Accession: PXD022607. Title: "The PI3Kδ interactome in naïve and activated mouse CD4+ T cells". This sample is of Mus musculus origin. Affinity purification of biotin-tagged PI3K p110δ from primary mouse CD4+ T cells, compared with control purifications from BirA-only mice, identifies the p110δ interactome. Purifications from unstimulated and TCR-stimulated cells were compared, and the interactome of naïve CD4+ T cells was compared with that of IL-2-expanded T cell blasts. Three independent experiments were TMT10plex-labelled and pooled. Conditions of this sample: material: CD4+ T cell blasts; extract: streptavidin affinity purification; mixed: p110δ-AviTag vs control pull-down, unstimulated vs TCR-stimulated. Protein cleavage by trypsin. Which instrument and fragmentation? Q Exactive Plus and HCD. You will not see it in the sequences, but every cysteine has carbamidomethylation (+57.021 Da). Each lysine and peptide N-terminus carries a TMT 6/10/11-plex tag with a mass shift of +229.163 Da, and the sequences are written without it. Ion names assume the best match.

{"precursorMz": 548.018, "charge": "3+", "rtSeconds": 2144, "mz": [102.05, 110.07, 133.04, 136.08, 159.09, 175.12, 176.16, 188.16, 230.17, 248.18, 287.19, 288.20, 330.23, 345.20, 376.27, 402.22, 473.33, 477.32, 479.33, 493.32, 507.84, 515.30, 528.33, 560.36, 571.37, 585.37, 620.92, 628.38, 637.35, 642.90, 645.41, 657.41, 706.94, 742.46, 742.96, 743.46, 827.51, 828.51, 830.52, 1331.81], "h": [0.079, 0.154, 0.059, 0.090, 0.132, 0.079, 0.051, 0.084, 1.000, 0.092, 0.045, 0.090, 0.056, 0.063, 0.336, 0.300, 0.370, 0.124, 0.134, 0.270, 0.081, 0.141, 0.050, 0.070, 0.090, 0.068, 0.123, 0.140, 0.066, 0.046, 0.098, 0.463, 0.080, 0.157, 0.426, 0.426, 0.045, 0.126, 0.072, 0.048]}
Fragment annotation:
230.17  intact tag
287.19  b1
376.27  y1
402.22  b2
473.33  y2
493.32  b5 2+
507.84  y5 2+
515.30  b3
560.36  y3
585.37  b7 2+
620.92  y7 2+
628.38  b4
657.41  y4
Suggested sequence: GDLLKPSPK
Match probability: 0.99
PTMs: only the fixed ones; Formula: C67[13C]12H135N14[15N]3O19; Calculated monoisotopic mass: 1641.0434 Da; Bonds covered: 8 of 8; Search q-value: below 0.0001; Protein: E3 ubiquitin-protein ligase RNF213 (Rnf213, E9Q555); Protein positions: 3822-3830; Taxon: Mus musculus; Precursor neutral mass: 1641.032 Da